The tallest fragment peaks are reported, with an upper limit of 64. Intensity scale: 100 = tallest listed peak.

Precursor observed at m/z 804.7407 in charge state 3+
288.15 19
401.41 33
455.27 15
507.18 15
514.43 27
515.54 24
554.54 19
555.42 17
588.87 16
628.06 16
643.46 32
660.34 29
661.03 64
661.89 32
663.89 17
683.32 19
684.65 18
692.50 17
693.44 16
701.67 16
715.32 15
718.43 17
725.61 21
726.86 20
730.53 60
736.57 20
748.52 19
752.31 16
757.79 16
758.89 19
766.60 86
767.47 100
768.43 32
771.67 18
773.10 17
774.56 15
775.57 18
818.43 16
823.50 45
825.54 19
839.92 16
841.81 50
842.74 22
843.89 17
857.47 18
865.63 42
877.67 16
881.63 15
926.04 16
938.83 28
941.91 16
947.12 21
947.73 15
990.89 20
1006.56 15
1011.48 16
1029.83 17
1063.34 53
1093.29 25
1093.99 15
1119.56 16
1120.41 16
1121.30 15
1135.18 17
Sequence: GVAYEYSEQNLEQK[Carbamyl]SELLLR (prob. 70%); else another sequence or form (prob. 30%)
Peak assignments: 730.53 [y6], 1063.34 [b18^2+], 841.81 [b14^2+], 865.63 [y14^2+], 401.41 [y3], 643.46 [y5], 514.43 [y4], 1093.29 [y17^2+], 947.12 [y15^2+], 683.32 [b6], 288.15 [y2], 692.50 [b12^2+], 1011.48 [y16^2+], 1119.56 [b19^2+ or y18-H2O^2+], 757.79 [y12^2+], 1006.56 [b17^2+]

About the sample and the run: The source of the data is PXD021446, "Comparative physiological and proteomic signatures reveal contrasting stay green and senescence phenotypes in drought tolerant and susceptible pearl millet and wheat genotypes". Organisms in this study: Triticum aestivum and [Pennisetum] glaucum subsp. monodii. Sample conditions: extract: total protein, SDS-PAGE pre-fractionated, in-gel tryptic digest. Proteolytic enzyme: trypsin. Instrument = LTQ Orbitrap Elite; fragmentation = CID. The fragment scans are low resolution (about ±0.5 m/z).